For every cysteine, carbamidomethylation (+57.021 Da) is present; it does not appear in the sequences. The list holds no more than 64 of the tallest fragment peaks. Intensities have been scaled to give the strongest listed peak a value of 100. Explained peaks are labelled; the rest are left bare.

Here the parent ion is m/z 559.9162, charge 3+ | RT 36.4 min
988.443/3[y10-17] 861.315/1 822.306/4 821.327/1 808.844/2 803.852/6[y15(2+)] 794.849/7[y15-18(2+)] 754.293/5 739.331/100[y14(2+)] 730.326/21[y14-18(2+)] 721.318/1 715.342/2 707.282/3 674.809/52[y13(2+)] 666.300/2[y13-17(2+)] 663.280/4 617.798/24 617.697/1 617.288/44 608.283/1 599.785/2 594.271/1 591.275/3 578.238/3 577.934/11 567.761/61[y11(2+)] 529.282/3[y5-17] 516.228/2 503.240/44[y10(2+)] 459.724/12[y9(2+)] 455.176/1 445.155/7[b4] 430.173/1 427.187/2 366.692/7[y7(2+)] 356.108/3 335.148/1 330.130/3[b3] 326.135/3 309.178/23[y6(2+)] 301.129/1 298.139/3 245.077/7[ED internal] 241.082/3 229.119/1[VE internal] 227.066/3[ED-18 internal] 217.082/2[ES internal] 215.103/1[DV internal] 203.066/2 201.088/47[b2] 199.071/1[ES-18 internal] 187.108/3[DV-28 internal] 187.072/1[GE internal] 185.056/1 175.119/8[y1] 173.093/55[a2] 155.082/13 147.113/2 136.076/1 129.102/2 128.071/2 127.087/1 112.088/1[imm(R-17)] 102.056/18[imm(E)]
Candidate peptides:
1. AEEDVESGEDAGASRR (near certain)
Chemical formula: C64H104N22O31 | Calculated mass: 1676.7238 Da | Explained intensity: 75% | Backbone bonds with an ion: 10 of 15 | From protein: 1-phosphatidylinositol 4,5-bisphosphate phosphodiesterase eta-2 (PLCH2, O75038) | Position in protein: 556-571 | Taxon: Homo sapiens | Order taken from the database: G8-E9, A11-R15

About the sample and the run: The sample was sourced from Homo sapiens. The sample: material: colorectal tissue, microdissected cells (FFPE); clinical group: adenoma. Protein cleavage by trypsin. The fragments were produced by HCD.